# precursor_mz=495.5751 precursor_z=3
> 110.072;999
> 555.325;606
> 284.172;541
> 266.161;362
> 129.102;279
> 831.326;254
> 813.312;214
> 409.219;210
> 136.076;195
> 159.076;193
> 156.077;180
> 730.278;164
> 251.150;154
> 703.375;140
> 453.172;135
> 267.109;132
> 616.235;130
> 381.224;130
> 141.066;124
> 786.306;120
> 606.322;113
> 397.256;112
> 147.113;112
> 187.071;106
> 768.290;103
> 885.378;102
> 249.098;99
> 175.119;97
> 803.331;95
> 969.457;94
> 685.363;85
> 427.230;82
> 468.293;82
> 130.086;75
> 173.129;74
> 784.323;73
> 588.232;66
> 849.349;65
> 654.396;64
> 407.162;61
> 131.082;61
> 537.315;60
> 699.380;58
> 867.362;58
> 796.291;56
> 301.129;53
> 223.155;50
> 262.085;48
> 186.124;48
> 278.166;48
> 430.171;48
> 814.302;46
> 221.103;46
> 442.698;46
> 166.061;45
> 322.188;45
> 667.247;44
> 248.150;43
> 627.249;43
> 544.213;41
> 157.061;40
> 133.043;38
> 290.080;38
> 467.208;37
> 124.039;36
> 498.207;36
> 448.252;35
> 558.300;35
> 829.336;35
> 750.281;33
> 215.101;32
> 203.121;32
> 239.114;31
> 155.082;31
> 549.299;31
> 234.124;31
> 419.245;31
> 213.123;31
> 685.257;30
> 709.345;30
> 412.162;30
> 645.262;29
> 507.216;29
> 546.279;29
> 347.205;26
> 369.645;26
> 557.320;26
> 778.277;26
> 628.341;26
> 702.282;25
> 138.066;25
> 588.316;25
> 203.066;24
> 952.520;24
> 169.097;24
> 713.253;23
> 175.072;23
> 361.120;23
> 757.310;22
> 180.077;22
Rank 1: GEEHYNTVSAIHK 99%
Modifications: none; Calculated monoisotopic mass: 1483.7056 Da; Precursor error: -1.4 ppm; Bonds covered: 10 of 12; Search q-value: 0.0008; Observed mass: 1483.703 Da; Order not shown by the fragments: G1-E2, E3-H4
Annotation:
Imm-H 110.072
y1-H2O 129.102
y1-NH3 130.086
Imm-Y 136.076
y1 147.113
a2 159.076
b2 187.071
IH-CO internal 223.155
EH-CO internal 239.114
EH-H2O internal 249.098
IH internal 251.150
y2-H2O 266.161
EH internal 267.109
y5 2+ 278.166
y2 284.172
HY internal 301.129
AIH internal 322.188
y3 397.256
b7-H2O 2+ 407.162
SAIH internal 409.219
EHY-H2O internal 412.162
EHY internal 430.171
b4 453.172
y4 468.293
y5-H2O 537.315
EHYN internal 544.213
y5 555.325
b5 616.235
y6 654.396
a6 702.282
b6-NH3 713.253
b6 730.278
a7 803.331
b7-H2O 813.312
b7-NH3 814.302
b7 831.326

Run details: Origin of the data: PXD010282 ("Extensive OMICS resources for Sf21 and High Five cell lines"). The study's record names Spodoptera frugiperda and Trichoplusia ni. Recorded for this sample: strain: Sf21; material: cells; extract: tryptic peptides, high pH reversed-phase prefractionated; method: MaxQuant Andromeda peak list, HCD FTMS. Proteins were cut into peptides with trypsin. Processing: isotope clusters collapsed and converted to charge 1; other peaks left as measured.